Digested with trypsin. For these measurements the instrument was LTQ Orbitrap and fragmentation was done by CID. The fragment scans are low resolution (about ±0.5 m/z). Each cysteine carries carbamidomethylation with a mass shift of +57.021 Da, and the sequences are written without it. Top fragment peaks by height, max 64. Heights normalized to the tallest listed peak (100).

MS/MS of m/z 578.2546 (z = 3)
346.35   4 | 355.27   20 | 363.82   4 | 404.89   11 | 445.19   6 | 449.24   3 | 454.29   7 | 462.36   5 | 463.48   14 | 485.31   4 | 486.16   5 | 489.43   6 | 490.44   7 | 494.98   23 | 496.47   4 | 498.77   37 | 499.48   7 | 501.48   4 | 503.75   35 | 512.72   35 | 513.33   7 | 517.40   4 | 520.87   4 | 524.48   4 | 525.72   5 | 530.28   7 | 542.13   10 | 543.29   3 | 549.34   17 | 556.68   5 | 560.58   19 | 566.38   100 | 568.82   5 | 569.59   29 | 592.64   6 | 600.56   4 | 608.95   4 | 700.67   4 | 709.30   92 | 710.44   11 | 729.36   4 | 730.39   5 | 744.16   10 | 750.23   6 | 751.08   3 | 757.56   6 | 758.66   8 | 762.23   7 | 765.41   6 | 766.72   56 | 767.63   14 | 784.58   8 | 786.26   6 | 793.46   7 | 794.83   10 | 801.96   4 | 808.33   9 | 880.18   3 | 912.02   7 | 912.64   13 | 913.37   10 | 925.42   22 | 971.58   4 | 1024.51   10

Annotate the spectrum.
355.27 y6^2 | 404.89 y7^2 | 462.36 y4 | 463.48 b8^2 | 503.75 b9-18^2 | 512.72 b9^2 | 549.34 y5 | 709.30 y6 | 710.44 y6+i | 794.83 y13^2 | 808.33 y7 | 925.42 b8 | 971.58 y8 | 1024.51 b9

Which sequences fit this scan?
{"GSTTHYDYVCSEVSK": 0.99}

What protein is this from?
6,7-dimethyl-8-ribityllumazine synthase (ribH, A0A1F2PIK7, Acetobacterium wieringae), residues 84 to 98.

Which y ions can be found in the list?
y4, y5, y6, y7, y8 and y13.